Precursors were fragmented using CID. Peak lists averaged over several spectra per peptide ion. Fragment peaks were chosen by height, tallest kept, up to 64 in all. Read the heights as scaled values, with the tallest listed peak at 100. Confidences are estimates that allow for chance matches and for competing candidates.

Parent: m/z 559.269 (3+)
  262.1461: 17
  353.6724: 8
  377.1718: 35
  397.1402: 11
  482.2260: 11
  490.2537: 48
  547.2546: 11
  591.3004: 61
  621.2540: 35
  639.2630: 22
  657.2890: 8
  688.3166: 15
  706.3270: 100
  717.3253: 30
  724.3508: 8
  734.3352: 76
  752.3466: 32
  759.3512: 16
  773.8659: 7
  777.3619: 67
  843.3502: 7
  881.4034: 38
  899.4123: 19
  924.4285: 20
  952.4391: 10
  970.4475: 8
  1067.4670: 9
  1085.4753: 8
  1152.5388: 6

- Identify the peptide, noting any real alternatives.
  ELSGHDIFADTLDSR (0.99)

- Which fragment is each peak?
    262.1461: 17 [y2+]
  353.6724: 8 [?]
  377.1718: 35 [y3+]
  397.1402: 11 [int. SGHD]
  482.2260: 11 [?]
  490.2537: 48 [y4+]
  547.2546: 11 [?]
  591.3004: 61 [y5+]
  621.2540: 35 [b6-H2O+]
  639.2630: 22 [b6+]
  657.2890: 8 [?]
  688.3166: 15 [y6-H2O+]
  706.3270: 100 [y6+]
  717.3253: 30 [y13++]
  724.3508: 8 [a7+]
  734.3352: 76 [b7-H2O+]
  752.3466: 32 [b7+]
  759.3512: 16 [y7-H2O+]
  773.8659: 7 [y14++]
  777.3619: 67 [y7+]
  843.3502: 7 [?]
  881.4034: 38 [b8-H2O+]
  899.4123: 19 [b8+]
  924.4285: 20 [y8+]
  952.4391: 10 [b9-H2O+]
  970.4475: 8 [b9+]
  1067.4670: 9 [b10-H2O+]
  1085.4753: 8 [b10+]
  1152.5388: 6 [y10+]